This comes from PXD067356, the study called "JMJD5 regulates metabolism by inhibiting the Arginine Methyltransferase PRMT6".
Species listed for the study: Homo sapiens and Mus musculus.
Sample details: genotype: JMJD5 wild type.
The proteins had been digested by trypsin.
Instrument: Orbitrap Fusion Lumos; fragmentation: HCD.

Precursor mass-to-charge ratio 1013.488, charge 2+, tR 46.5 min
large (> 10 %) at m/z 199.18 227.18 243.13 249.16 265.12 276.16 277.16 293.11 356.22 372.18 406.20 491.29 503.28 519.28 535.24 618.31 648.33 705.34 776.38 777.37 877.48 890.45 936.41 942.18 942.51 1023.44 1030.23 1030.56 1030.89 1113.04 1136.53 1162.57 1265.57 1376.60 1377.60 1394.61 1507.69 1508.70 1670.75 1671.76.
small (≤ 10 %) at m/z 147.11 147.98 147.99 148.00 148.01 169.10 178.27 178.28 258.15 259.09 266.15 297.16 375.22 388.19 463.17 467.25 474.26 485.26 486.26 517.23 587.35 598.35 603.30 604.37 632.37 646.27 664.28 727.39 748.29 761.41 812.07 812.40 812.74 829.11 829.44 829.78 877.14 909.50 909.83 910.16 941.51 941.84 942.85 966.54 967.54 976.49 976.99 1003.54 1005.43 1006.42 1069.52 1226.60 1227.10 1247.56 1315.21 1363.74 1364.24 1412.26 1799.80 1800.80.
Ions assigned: 147.11 y1, 276.16 y2, 375.22 y3, 503.28 y4, 618.31 y5, 705.34 y6, 776.38 y7, 936.41 y8, 1023.44 y9, 1136.53 y10, 1265.57 y11, 1394.61 y12, 1507.69 y13, 1670.75 y14, 1799.80 y15, 227.18 b2, 356.22 b3, 519.28 b4, 632.37 b5, 761.41 b6, 890.45 b7, 1003.54 b8, 258.15 y2-H2O, 486.26 y4-NH3, 1005.43 y9-H2O, 1006.42 y9-NH3, 1247.56 y11-H2O, 1376.60 y12-H2O, 199.18 a2, 491.29 a4, 604.37 a5, 243.13 LE internal, 249.16 YI-CO internal, 259.09 EE internal, 265.12 EY-CO internal, 277.16 YI internal, 293.11 EY internal, 372.18 IEE internal, 388.19 LEY-H2O internal, 406.20 LEY internal, 485.26 IEEI internal, 535.24 EYIE internal, 1377.60 y12-H2O M+1, 1508.70 y13 M+1
Ranked matches:
1. LLEYIEEISC[Carbamidomethyl]ASDQVEK	secure
Modified residues: carbamidomethylation on C10 | Elemental formula: C87H140N20O33S | Bonds covered: 15 of 16 | Protein: Hyaluronan mediated motility receptor (HMMR, O75330) | Position in protein: 233-249 | Species: Homo sapiens